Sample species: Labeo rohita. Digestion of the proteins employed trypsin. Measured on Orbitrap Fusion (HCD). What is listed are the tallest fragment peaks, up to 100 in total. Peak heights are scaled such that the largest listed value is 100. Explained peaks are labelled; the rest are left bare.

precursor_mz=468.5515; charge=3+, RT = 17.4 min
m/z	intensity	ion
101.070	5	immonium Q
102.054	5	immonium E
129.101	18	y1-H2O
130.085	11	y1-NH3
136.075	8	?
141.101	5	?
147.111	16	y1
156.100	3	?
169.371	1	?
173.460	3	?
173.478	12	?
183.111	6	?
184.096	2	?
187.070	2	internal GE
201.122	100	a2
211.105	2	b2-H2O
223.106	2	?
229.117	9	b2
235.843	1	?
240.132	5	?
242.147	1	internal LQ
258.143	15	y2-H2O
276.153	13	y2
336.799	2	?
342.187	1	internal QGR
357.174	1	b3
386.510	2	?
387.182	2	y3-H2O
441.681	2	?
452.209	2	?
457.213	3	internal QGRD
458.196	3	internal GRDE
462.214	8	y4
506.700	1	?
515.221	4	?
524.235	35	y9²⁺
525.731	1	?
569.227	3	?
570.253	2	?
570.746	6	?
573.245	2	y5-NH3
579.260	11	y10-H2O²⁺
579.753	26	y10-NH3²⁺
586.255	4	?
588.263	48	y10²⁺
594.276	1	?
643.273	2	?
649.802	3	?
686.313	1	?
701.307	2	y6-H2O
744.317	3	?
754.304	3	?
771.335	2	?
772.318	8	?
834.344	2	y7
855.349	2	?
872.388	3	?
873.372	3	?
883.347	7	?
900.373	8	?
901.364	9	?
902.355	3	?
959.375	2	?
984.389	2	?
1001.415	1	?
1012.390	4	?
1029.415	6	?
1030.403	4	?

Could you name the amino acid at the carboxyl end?
K, that is, lysine.

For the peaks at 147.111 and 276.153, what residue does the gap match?
That is a gap of 129.042, so it matches glutamate (E) (residue mass 129.043).

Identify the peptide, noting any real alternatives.
DLQGRDEQGEEK
How sure: 0.99
Lower-ranked matches: none

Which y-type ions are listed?
y1, y2, y4, y7, y9 and y10.

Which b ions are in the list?
b2 and b3.

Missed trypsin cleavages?
The sequence shows 1: after R5.